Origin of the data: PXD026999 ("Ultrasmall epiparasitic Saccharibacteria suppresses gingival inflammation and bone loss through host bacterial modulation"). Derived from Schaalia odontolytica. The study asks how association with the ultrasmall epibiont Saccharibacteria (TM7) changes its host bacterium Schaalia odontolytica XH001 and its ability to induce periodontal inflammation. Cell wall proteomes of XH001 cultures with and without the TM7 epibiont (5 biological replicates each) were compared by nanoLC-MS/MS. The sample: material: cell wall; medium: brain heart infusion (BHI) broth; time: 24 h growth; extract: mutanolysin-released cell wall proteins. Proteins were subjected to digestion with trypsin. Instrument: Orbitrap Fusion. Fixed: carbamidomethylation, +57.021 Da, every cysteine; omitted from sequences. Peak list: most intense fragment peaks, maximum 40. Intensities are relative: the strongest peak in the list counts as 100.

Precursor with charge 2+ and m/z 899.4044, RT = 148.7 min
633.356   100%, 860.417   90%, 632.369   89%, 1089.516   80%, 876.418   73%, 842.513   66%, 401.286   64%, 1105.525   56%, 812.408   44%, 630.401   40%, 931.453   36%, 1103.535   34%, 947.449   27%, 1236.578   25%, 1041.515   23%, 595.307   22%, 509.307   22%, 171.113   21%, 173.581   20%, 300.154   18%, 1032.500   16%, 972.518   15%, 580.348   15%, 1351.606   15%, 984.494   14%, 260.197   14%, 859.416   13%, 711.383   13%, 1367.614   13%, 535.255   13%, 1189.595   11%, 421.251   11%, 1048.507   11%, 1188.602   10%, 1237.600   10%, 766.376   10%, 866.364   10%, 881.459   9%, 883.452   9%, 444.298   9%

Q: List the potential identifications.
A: {"VAEM[Oxidation]DFGTAPEVADAMK": 0.99}

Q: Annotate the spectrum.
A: 171.113: b2; 300.154: b3; 535.255: y5; 860.417: y8; 931.453: y9; 1032.500: y10; 1089.516: y11; 1236.578: y12; 1351.606: y13

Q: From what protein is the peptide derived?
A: cysteine-S-conjugate beta-lyase (CYJ22_06580, A0A2I1HZD0), residues 35 to 51 (other genes whose proteins hold it: 2).

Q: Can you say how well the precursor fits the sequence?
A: The mass error is -1.0 ppm, as the calculated m/z is 899.4053.

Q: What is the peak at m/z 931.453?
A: At m/z 931.453 the ion is y9, which denotes the last 9 residues (APEVADAMK), charge 1+.